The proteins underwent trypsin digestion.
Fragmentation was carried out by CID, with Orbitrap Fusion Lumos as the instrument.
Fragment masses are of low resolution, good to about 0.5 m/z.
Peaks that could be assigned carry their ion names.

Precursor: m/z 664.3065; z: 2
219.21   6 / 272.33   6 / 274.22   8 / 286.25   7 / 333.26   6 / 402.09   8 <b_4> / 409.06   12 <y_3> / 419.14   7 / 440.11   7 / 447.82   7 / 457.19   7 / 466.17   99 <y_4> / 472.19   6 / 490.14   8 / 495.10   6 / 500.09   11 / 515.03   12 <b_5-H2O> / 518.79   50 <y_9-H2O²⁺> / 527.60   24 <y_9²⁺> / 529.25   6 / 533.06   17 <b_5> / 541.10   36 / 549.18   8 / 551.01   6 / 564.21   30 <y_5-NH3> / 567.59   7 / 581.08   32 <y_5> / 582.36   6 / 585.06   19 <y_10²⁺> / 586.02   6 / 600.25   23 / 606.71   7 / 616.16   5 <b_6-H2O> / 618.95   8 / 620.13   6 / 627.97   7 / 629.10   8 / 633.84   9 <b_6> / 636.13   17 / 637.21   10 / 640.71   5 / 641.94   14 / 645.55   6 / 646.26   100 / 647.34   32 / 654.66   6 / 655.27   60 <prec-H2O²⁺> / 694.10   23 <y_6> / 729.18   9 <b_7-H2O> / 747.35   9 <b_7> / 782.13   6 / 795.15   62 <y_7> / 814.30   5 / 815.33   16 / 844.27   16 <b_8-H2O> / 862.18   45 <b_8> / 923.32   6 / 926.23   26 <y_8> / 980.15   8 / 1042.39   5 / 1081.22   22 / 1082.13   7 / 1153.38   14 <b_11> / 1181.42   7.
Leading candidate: TGDQMTLDGPHR
Match confidence: 99%
Formula: C53H86N18O20S
Calculated mass: 1326.5986 Da
Backbone bonds with an ion: 9 of 11
Measured neutral mass: 1326.598 Da